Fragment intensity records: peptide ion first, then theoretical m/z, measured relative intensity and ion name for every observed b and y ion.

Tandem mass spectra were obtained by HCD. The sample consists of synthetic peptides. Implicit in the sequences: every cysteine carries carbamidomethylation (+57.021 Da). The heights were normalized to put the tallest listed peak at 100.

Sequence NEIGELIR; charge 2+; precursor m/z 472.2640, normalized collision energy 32
175.119 14 y_1
244.093 35 b_2
288.203 5 y_2
357.177 7 b_3
401.287 15 y_3
530.330 8 y_4
587.351 100 y_5
700.435 71 y_6
829.478 4 y_7

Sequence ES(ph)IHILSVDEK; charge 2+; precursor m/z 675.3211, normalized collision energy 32
147.113 34 y_1
276.155 88 y_2
391.182 25 y_3
470.759 59 y_8++
490.251 11 y_4
577.283 57 y_5
690.367 100 y_6
803.451 85 y_7
940.510 45 y_8

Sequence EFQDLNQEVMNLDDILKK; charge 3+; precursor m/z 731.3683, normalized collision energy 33
147.113 23 y_1
275.208 32 y_2
277.118 14 b_2
366.219 2 y_6++
388.292 25 y_3
405.177 4 b_3
422.761 3 y_7++
479.782 3 y_8++
501.376 19 y_4
520.204 7 b_4
545.302 22 y_9++
594.836 9 y_10++
616.403 27 y_5
633.288 13 b_5
723.387 12 y_12++
731.430 100 y_6
780.409 34 y_13++
836.951 19 y_14++
844.514 31 y_7
894.464 32 y_15++
958.557 68 y_8
1004.432 4 b_8
1089.597 85 y_9
1188.666 49 y_10
1317.708 32 y_11